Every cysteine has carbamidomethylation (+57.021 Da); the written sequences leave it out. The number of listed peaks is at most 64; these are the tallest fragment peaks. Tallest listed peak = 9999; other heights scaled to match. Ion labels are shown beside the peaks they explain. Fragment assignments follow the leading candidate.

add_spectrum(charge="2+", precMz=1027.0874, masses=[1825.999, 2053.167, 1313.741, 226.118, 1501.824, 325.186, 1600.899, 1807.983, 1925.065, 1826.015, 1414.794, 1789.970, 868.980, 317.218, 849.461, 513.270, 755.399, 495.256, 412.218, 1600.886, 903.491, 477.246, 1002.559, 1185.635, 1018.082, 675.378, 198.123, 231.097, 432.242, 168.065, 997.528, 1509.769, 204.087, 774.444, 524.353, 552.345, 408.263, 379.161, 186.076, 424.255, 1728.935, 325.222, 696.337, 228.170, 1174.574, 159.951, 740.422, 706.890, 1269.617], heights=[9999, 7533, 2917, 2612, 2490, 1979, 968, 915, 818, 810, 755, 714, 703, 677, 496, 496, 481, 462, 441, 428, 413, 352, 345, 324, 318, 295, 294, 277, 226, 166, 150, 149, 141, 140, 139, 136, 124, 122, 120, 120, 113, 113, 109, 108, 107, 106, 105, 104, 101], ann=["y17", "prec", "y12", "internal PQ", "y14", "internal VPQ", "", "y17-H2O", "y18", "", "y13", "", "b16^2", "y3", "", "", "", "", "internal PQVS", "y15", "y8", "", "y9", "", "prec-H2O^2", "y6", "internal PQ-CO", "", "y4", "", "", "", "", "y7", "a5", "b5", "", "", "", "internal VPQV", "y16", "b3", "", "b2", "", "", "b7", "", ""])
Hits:
* KVPQVSTPTLVEVSRS(fo)LGK	likely
* KVPQVSTPTLVEVS(fo)RSLGK	long shot
Protein: Albumin (ALB, P02769)
Residues: 437-455
Organism: Bos taurus
Precursor neutral mass: 2052.160 Da

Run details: The sample originates from Homo sapiens. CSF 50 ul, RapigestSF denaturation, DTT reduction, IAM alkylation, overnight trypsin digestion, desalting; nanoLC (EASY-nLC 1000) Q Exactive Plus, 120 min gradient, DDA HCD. The digestion used trypsin. Fragment m/z values are singly charged equivalents where a charge could be assigned, and as recorded otherwise.